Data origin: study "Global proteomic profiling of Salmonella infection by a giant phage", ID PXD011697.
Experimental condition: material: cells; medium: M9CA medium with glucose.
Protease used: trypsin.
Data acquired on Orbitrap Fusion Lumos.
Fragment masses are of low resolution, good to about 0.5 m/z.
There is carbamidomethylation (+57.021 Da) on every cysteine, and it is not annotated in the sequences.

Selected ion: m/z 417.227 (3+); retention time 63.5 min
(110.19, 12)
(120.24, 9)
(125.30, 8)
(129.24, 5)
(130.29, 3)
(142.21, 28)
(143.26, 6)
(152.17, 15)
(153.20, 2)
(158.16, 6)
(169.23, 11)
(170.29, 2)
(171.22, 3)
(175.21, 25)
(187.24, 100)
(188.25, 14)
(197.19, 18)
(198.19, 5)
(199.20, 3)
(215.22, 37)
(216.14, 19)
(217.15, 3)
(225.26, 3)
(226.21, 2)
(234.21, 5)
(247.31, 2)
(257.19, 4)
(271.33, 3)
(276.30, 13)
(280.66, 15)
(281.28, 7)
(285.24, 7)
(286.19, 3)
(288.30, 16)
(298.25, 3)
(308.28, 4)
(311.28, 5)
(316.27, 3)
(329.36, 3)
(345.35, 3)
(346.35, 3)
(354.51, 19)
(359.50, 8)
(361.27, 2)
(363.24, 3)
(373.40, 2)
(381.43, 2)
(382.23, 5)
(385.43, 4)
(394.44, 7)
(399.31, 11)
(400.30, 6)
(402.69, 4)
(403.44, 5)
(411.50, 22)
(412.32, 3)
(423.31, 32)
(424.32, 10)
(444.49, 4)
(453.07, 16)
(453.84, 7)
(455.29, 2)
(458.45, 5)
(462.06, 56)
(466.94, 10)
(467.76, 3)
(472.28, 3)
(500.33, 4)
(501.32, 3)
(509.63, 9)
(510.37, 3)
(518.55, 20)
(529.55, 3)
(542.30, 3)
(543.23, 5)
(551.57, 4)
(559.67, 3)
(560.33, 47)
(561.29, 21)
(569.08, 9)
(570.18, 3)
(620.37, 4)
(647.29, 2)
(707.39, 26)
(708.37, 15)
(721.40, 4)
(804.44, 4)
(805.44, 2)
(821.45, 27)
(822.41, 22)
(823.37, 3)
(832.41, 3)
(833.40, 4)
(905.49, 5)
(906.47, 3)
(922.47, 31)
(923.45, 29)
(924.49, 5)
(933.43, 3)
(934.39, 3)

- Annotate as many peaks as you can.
  - y1+ +R, 175.21
- y2+ +T, 276.30
- y3+ +F, 423.31
- y4+ +H, 560.33
- y4++, 280.66
- y5+ +F, 707.39
- y5++, 354.51
- y6+ +N, 821.45
- y7+ +T, 922.47
- y7++, 462.06
- y8++ +L, 518.55
- y9++ +T, 569.08
- b2+ +LT, 215.22
- y1-NH3+, 158.16
- y4-H2O+, 542.30
- b2-H2O+, 197.19
- a2+, 187.24
- H immonium, 110.19
- F immonium, 120.24
- y3+ 13C, 424.32
- y4+ 13C, 561.29
- y5+ 13C, 708.37

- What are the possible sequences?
  LTLTNFHFTR - very high

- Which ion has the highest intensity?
  The ion a2+ accounts for m/z 187.24: the first 2 residues (LT), charge 1+, minus CO.